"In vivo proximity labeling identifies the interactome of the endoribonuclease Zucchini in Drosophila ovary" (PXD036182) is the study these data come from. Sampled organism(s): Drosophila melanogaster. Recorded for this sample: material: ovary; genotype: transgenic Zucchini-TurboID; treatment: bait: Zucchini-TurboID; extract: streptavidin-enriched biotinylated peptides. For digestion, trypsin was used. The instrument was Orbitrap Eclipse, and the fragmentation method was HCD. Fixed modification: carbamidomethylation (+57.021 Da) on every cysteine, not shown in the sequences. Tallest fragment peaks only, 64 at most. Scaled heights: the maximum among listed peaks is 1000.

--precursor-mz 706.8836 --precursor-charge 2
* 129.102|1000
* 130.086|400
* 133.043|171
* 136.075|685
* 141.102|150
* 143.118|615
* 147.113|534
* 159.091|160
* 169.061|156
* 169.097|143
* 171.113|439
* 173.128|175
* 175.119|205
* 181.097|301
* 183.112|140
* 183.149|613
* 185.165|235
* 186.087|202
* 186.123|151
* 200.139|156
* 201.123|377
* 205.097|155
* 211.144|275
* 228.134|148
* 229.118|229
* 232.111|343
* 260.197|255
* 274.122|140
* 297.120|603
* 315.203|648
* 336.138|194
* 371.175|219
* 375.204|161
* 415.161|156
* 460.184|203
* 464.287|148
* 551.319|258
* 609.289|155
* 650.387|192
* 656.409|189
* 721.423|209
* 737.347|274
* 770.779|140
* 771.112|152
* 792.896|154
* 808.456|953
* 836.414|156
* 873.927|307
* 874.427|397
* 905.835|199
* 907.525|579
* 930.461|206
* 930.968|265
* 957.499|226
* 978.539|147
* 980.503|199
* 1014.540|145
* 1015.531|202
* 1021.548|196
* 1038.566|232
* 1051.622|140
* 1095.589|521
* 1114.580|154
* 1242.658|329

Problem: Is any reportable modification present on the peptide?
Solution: None to report.

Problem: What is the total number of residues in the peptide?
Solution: 14 residues.

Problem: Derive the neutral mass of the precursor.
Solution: It comes to 1411.753 Da, via (m/z − 1.00728) × 2.

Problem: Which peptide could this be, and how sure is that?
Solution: AVFGMVSAVSGFIK - 99%

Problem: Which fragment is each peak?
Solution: 147.113 (y1); 260.197 (y2); 464.287 (y4); 551.319 (y5); 650.387 (y6); 721.423 (y7); 808.456 (y8); 907.525 (y9); 1038.566 (y10); 1095.589 (y11); 1242.658 (y12); 171.113 (b2); 375.204 (b4); 129.102 (y1-H2O); 130.086 (y1-NH3); 1021.548 (y10-NH3); 143.118 (a2); 336.138 (FGM internal)

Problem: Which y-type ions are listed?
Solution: y1, y2, y4, y5, y6, y7, y8, y9, y10, y11 and y12.